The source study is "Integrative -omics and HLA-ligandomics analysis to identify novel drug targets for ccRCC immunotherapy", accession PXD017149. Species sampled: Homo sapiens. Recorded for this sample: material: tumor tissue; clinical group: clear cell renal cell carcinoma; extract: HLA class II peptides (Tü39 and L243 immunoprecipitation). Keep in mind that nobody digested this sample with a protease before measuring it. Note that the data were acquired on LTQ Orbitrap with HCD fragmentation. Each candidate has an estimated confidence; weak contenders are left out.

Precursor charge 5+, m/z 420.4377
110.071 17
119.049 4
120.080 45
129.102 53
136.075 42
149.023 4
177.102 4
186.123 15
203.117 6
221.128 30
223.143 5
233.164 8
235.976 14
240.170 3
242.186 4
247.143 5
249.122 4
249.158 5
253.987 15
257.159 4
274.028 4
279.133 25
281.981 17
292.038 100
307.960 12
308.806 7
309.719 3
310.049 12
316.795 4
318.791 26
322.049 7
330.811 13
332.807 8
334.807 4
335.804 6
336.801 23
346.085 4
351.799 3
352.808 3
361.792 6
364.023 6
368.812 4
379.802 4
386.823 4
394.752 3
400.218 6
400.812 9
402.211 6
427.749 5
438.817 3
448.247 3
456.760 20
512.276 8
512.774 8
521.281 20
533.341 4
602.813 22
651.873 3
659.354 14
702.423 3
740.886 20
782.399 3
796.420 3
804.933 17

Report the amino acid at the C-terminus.
Tyrosine, Y.

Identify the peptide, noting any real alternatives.
TFLKKYLYEIARRHPY - 0.99

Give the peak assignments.
120.080  imm(F)
136.075  imm(Y)
221.128  a2+
279.133  y2+
602.813  y9++
740.886  y11++
456.760  y7++
521.281  y8++
804.933  y12++
110.071  imm(H)
659.354  y10++
512.774  y8-H2O++ 13C
512.276  y8-H2O++
400.218  y6++
402.211  y9+++
249.122  b2+
533.341  int(LKKY)
242.186  int(LK)
782.399  y6-NH3+
448.247  y7-NH3++
796.420  y12-NH3++